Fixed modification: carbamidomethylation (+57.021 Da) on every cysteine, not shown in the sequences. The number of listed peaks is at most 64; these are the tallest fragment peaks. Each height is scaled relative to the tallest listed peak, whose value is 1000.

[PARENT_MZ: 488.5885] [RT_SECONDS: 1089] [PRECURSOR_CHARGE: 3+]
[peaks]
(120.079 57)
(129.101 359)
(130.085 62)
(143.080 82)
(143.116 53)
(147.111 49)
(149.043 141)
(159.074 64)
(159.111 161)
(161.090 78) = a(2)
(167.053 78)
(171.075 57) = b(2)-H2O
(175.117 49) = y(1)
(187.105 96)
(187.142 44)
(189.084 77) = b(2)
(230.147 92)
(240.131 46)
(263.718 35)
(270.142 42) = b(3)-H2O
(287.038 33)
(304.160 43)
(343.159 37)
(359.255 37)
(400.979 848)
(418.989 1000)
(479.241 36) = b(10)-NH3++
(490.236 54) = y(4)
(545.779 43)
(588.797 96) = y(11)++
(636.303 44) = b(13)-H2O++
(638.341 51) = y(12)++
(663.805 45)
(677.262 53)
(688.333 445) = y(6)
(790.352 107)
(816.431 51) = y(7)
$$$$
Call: STVSATTKPTPMSR, probability 90%
Formula: C60H106N18O22S; Precursor mass error: -0.9 ppm; Bond coverage: 6 of 13; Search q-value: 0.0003; Observed mass: 1462.744 Da

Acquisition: The sample was sourced from Arabidopsis thaliana. Peptides were produced with trypsin as the protease. Acquired on Orbitrap Exploris 480 with HCD.